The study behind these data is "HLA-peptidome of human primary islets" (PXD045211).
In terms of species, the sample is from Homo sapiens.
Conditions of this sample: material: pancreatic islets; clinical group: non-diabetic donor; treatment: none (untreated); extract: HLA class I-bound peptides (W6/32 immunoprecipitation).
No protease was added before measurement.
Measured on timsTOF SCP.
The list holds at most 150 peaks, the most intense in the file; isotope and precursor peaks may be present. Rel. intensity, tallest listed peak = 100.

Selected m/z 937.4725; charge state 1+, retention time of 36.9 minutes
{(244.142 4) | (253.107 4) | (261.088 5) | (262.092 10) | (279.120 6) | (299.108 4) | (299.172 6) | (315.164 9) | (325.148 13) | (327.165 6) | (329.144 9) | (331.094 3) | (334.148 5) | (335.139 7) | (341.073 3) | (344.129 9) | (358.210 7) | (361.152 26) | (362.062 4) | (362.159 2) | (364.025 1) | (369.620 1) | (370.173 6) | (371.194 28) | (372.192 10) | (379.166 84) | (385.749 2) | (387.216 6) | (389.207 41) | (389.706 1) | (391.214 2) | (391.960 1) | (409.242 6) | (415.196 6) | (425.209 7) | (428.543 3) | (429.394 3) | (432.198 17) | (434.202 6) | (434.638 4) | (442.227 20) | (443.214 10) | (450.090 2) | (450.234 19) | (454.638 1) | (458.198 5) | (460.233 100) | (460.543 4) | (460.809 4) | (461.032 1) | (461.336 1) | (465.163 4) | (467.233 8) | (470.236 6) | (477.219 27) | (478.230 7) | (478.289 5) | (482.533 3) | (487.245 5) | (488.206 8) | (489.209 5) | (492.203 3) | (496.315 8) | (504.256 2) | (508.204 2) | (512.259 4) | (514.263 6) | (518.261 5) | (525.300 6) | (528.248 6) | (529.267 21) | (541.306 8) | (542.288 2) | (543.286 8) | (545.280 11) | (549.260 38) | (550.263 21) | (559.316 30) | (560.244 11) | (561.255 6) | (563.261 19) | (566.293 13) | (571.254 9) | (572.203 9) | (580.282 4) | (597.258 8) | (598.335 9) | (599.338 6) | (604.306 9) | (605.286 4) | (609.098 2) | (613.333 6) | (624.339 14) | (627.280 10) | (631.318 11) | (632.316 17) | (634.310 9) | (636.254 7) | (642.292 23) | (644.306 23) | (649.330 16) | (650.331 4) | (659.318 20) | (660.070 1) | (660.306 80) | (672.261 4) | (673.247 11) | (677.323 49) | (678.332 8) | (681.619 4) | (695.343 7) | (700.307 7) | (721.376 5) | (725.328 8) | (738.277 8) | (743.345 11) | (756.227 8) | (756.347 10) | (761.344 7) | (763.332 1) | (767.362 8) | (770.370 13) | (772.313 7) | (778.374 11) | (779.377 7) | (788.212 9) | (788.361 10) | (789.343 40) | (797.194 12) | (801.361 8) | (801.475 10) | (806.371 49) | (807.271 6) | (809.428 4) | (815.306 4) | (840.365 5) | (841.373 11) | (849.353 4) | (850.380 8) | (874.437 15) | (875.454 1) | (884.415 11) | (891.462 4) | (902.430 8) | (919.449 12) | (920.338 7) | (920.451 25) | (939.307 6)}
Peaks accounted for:
y3 +QEL: 389.207
y4 +A: 460.233
y5 +V: 559.316
b3 +YNT: 379.166
b4 +V: 478.230
b5 +A: 549.260
b6 +Q: 677.323
b7 +E: 806.371
y3-H2O: 371.194
y4-H2O: 442.227
y4-NH3: 443.214
y5-H2O: 541.306
y5-NH3: 542.288
b6-H2O: 659.318
b6-NH3: 660.306
b7-H2O: 788.361
b7-NH3: 789.343
a4: 450.234
a6: 649.330
a7: 778.374
precursor-H2O: 919.449
precursor-NH3: 920.451
VAQ internal: 299.172
NTV internal: 315.164
AQE internal: 329.144
y3-H2O 13C: 372.192
b5 13C: 550.263
a6 13C: 650.331
b6 13C: 678.332
a7 13C: 779.377
Potential peptides: {"YNTVAQEL": 0.98}
Formula: C41H64N10O15; Calculated monoisotopic mass: 936.4553 Da; Share of listed intensity explained: 48%; Cleavages seen: 5 of 7; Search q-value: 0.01; Source protein: Protein SON (SON, P18583); Location: 684-691; Protein's organism: Homo sapiens; Residues whose order the peaks leave open: Y1-T3